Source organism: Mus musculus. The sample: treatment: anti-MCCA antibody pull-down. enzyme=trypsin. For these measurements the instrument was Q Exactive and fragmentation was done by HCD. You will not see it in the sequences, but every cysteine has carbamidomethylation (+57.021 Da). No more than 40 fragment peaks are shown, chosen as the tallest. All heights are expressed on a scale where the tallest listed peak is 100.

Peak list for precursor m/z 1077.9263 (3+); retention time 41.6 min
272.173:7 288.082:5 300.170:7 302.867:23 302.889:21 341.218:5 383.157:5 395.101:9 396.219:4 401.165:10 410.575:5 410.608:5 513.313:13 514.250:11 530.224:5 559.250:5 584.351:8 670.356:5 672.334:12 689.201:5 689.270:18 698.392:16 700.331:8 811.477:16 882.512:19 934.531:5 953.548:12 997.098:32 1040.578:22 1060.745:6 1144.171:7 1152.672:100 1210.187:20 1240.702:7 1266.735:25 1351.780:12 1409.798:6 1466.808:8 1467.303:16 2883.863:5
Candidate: LWDDGIIDPVDTRLVLGLSLSAALNAPIQR - 90%
Elemental formula: C145H239N39O44 | Share of listed intensity explained: 73% | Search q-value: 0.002 | Protein match: Methylcrotonoyl-CoA carboxylase beta chain, mitochondrial (Mccc2, Q3ULD5) | Location: 526-555 | Observed mass: 3230.757 Da | Stretches of unproven order: L1-W2, G5-I6, P9-D11, T12-L18, S19-L20, P27-R30
Interpreted peaks: y4 513.313; y5 584.351; y6 698.392; y7 811.477; y8 882.512; y9 953.548; y10 1040.578; y12 1240.702; y19^2 997.098; y22^2 1152.672; y23^2 1210.187; y24^2 1266.735; y26^2 1351.780; y28^2 1466.808; b2 300.170; b4 530.224; b6 700.331; y22-NH3^2 1144.171; a2 272.173; a6 672.334; int DDG 288.082; int DDGI 401.165; y28^2 isotope 1467.303